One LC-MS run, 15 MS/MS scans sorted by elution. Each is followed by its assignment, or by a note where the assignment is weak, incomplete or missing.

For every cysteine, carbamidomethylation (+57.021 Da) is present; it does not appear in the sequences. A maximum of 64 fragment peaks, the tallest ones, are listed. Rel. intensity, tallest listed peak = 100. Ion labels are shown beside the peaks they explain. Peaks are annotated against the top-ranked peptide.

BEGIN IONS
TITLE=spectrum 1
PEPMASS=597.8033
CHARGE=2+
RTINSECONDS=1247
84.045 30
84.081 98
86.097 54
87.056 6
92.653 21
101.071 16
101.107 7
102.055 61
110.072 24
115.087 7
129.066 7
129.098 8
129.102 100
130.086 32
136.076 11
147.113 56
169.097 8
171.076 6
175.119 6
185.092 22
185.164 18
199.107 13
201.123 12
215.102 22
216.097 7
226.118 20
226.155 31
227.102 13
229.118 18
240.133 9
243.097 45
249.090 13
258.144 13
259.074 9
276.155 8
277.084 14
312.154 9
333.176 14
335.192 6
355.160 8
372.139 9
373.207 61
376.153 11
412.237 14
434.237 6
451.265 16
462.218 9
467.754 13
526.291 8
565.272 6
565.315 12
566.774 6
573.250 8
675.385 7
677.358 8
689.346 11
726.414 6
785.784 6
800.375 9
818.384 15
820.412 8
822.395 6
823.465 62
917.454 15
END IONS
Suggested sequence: unidentified
Measured neutral mass: 1193.592 Da
Seems to contain ions of: M[Oxidation]EVEVQEGEK (2+), giving y1 147.113, y2 276.155, b2 277.084, y3 333.176, b3 376.153, y4 462.218, y6 689.346, y7 818.384, y8 917.454

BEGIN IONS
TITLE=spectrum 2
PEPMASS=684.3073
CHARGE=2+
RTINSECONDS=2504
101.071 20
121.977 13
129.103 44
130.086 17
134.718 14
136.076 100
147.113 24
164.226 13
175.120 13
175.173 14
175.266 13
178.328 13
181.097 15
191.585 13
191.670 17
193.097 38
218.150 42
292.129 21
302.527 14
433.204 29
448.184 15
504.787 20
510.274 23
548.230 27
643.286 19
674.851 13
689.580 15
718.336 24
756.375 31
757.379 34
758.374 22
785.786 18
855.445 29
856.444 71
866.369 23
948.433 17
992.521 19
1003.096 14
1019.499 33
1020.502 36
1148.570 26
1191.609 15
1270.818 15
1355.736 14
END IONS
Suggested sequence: unknown
Measured neutral mass: 1366.600 Da

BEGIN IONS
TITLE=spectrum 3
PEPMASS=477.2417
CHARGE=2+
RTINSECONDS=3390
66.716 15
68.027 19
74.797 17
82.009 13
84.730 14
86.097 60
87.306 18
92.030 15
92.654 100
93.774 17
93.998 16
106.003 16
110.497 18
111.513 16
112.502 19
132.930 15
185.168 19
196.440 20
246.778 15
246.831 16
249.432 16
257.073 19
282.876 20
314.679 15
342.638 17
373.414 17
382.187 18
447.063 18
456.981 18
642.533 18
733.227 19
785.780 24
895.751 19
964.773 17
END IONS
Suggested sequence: unknown
Measured neutral mass: 952.469 Da

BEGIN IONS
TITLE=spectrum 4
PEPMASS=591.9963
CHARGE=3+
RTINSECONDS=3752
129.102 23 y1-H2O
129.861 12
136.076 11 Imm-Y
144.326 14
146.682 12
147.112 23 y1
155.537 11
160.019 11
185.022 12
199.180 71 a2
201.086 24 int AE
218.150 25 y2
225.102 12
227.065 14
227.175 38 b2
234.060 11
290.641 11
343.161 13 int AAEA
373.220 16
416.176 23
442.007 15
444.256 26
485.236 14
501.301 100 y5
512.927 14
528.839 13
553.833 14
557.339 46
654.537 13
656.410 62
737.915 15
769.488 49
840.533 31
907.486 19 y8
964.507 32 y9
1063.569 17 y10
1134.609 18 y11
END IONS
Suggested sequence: LLAAEAAAVGYKDPSVAK
Chance of being right: 90%
Elemental formula: C80H132N20O25
Bonds covered: 8 of 17
Measured neutral mass: 1772.967 Da
Order taken from the database: A3-A7, Y11-D13, P14-V16
Looks chimeric with: DTQALVLAPTR (2+), giving y3 373.220, b4 416.176, y4 444.256, y5 557.339, y6 656.410, y7 769.488, y8 840.533

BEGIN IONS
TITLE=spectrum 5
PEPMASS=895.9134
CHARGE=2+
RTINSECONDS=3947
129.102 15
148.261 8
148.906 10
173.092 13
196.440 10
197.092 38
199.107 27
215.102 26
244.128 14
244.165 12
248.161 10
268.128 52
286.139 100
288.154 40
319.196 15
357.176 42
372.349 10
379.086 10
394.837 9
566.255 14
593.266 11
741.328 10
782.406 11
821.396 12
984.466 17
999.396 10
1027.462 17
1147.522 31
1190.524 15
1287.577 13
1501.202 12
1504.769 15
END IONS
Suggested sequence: no reliable match
Measured neutral mass: 1789.812 Da

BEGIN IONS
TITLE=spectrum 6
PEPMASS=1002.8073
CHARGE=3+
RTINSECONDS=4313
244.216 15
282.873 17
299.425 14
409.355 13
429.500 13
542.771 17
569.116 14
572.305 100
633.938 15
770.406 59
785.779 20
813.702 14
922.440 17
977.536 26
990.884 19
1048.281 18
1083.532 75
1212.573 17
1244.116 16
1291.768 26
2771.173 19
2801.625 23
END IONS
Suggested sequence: no confident match
Measured neutral mass: 3005.400 Da

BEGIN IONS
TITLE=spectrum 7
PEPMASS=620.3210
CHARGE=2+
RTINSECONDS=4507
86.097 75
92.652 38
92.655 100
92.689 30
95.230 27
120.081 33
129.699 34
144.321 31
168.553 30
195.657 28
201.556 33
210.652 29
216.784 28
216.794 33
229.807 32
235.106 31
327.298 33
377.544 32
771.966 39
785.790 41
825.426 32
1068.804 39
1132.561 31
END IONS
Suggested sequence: none found
Measured neutral mass: 1238.627 Da

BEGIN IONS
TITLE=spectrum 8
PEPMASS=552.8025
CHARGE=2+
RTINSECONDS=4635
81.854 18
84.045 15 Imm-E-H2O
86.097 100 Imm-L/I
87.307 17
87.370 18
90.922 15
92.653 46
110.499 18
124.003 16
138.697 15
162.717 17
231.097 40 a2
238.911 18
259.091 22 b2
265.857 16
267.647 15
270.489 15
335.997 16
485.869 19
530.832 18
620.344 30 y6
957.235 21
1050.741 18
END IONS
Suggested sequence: EELLTAMVAK
Chance of being right: 60%
Could also be: other (40%)
Measured neutral mass: 1103.590 Da

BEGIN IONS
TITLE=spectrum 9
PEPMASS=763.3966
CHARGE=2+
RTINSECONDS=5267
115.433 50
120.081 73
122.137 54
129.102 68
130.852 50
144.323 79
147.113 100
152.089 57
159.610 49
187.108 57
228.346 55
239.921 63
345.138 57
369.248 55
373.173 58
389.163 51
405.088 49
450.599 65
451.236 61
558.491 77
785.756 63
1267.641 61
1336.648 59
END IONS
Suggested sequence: unknown
Measured neutral mass: 1524.779 Da

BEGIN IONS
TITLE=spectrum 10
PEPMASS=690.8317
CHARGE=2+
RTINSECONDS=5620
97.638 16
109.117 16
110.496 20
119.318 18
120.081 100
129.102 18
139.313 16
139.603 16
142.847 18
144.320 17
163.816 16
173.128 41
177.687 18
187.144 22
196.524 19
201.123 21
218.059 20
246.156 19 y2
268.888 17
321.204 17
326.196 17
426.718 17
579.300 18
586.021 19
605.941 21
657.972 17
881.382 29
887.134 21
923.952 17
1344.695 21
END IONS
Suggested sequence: KESPYMSPSQAR
Chance of being right: 60%
Could also be: other (40%)
Measured neutral mass: 1379.649 Da

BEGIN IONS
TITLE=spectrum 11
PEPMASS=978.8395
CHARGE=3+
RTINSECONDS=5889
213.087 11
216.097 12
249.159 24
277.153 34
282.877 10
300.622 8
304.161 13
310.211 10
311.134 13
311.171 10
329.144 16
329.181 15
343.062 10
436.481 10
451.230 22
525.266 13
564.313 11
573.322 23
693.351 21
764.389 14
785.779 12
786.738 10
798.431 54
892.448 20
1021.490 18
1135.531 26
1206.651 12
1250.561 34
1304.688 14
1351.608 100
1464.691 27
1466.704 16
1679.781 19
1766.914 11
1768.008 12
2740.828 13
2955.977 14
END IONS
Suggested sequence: none found
Measured neutral mass: 2933.497 Da

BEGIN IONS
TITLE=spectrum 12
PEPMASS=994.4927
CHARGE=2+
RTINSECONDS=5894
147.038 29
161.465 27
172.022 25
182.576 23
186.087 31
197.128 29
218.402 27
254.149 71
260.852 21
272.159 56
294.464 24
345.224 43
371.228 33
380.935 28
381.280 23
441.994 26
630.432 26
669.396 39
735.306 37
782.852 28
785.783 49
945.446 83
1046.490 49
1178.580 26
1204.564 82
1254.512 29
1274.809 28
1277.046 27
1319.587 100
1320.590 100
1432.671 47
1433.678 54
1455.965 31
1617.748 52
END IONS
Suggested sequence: unassigned
Measured neutral mass: 1986.971 Da

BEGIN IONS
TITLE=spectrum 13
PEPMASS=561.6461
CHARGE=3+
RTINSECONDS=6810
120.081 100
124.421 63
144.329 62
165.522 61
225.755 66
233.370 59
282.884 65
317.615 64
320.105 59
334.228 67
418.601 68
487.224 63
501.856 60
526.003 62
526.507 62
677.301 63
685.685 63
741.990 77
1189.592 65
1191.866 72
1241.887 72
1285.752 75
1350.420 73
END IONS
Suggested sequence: unidentified
Measured neutral mass: 1681.916 Da

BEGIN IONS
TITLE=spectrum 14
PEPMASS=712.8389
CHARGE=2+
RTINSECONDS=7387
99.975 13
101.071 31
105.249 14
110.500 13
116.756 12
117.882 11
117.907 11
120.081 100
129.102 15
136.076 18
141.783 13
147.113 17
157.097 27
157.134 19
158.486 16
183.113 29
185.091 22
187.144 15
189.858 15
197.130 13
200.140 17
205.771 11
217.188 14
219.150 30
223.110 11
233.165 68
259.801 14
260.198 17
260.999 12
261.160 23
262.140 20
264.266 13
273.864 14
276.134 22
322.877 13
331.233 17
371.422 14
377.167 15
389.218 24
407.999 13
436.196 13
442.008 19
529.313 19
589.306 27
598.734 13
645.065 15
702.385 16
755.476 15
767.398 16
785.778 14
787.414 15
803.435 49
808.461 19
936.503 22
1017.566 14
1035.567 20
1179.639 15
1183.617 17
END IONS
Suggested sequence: no peptide assigned
Measured neutral mass: 1423.663 Da

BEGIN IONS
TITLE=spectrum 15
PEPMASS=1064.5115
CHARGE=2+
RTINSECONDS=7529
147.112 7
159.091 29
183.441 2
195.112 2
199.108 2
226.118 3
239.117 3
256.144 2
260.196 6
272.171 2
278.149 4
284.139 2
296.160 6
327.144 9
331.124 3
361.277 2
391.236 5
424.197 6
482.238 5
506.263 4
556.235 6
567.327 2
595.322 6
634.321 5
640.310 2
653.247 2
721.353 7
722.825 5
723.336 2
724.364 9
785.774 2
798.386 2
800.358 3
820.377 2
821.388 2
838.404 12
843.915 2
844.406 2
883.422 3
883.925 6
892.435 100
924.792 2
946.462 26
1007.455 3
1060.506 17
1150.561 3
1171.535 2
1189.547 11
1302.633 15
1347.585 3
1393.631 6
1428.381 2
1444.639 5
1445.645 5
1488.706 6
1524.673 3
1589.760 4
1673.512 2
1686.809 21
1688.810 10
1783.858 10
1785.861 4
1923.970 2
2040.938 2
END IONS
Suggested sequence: unidentified
Measured neutral mass: 2127.008 Da

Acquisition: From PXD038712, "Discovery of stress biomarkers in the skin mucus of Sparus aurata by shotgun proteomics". The sample under study is from Sparus aurata. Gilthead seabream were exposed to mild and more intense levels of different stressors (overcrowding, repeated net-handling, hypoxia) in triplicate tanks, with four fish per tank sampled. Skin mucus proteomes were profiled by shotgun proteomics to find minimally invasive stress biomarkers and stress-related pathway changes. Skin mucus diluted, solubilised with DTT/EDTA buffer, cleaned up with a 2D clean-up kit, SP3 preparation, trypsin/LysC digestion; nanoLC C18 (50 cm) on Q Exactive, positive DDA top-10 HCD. Digestion protease: trypsin. Measurements were performed with Q Exactive as the instrument.